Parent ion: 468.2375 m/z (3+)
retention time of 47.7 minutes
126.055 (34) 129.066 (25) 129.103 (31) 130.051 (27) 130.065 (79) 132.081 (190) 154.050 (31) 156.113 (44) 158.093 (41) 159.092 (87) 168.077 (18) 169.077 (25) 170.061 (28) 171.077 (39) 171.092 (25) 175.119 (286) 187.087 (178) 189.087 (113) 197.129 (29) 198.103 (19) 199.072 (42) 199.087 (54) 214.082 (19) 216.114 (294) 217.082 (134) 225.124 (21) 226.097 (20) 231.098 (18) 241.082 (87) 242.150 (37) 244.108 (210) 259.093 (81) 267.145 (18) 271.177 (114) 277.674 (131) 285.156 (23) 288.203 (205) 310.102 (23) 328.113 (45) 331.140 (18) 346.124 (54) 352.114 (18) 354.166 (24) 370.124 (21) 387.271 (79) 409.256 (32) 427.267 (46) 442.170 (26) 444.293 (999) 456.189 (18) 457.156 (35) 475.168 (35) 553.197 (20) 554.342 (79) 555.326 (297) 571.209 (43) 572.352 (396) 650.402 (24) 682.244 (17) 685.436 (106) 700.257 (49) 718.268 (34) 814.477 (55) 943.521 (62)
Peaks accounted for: 175.119 (y(1)); 288.203 (y(2)); 387.271 (y(3)); 444.293 (y(4)); 572.352 (y(5)); 685.436 (y(6)); 814.477 (y(7)); 943.521 (y(8)); 244.108 (b(2)); 331.140 (b(3)); 718.268 (b(6)); 158.093 (y(1)-NH3); 271.177 (y(2)-NH3); 427.267 (y(4)-NH3); 555.326 (y(5)-NH3); 226.097 (b(2)-H2O); 442.170 (b(4)-H2O); 571.209 (b(5)-H2O); 700.257 (b(6)-H2O); 216.114 (a(2)); 189.087 (internal SE-CO); 199.072 (internal SE-H2O); 217.082 (internal SE); 231.098 (internal EE-CO); 241.082 (internal EE-H2O); 242.150 (internal LQ); 259.093 (internal EE); 285.156 (internal QGV); 328.113 (internal SEE-H2O); 346.124 (internal SEE); 475.168 (internal SEEE); 159.092 (imm W)
Best hit: GWSEEELQGVLR, probability 99%
Matched intensity: 75%
Bond coverage: 10 of 11
Organism: Homo sapiens
Precursor neutral mass: 1401.691 Da
Order taken from the database: G1-W2

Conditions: The biological source of the sample is Homo sapiens. Protein cleavage by trypsin. Note that fragmentation was by HCD.